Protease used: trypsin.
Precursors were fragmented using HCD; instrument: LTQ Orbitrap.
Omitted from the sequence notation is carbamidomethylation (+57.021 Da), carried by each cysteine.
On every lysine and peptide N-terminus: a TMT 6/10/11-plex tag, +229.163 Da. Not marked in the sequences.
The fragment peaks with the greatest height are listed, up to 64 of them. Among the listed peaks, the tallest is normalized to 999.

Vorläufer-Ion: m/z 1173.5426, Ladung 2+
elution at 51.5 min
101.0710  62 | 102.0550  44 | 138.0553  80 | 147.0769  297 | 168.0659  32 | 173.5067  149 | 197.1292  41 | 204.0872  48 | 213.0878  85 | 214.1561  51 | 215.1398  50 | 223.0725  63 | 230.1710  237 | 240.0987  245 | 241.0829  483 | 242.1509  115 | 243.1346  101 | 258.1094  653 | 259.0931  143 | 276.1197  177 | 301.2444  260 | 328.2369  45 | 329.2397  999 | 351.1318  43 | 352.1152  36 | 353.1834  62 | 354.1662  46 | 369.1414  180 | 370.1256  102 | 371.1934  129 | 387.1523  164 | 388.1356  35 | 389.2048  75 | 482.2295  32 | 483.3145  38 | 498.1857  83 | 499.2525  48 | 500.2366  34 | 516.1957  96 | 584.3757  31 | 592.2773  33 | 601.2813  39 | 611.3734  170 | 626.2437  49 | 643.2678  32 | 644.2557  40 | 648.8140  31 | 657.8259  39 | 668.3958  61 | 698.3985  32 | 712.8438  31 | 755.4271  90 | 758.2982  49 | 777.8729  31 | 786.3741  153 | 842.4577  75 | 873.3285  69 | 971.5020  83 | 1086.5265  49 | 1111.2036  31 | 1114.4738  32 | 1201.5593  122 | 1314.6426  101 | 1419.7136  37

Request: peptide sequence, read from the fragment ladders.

Precursor neutral mass is 2345.071 Da (m/z 1173.5426, charge state 2+).

The y ions, taken from the C-terminus, build up from water plus a proton (19.018):
y1 147.0769: +128.0591 = Q
y2 276.1197: +129.0428 = E
y3 389.2048: +113.0851 = L/I
The last y ion falls 1956.87 short of MH+, which corresponds to residues not identified by this step

Starting from a proton (1.007), the b series reads from the N-terminus:
b1 329.2397: +328.2324 = V with the terminal +229.16
b3 483.3145: +154.0748 = a gap that could be G + P
b4 611.3734: +128.0589 = Q
b5 668.3958: +57.0224 = G
b6 755.4271: +87.0313 = S
b7 842.4577: +87.0306 = S
b8 971.5020: +129.0443 = E
b9 1086.5265: +115.0245 = D
b10 1201.5593: +115.0328 = D
b11 1314.6426: +113.0833 = L/I

Across the two ladders, b 1314.6426 to the complement of y 389.2048: 643.24 = residues not identified by this step

What the steps support is V(154.0748 Da)QGSSEDDL(643.24 Da)LEQ; they leave the rest open. Mass does not tell L from I, so L stands for either.

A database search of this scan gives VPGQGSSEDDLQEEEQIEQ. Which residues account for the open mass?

- PG: calculated 154.074, observed 154.0748
- QEEEQ: calculated 643.245, observed 643.24
Its calculated mass is 2345.071 Da, and the precursor gives 2345.071.

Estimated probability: 99%
Identified fragments: 101.0710 = imm Q, 102.0550 = imm E, 147.0769 = y1, 214.1561 = internal-LQ-CO, 215.1398 = internal-IE-CO, 230.1710 = whole tag, 242.1509 = internal-LQ, 243.1346 = internal-IE, 258.1094 = y2-H2O, 259.0931 = y2-NH3, 276.1197 = y2, 301.2444 = a1, 329.2397 = b1, 369.1414 = internal-QEE-H2O, 370.1256 = internal-EEE-H2O, 371.1934 = y3-H2O, 387.1523 = internal-QEE, 388.1356 = internal-EEE, 389.2048 = y3, 483.3145 = b3, 499.2525 = y4-H2O, 500.2366 = y4-NH3, 516.1957 = internal-QEEE, 611.3734 = b4, 668.3958 = b5, 755.4271 = b6, 842.4577 = b7, 971.5020 = b8, 1086.5265 = b9, 1201.5593 = b10, 1314.6426 = b11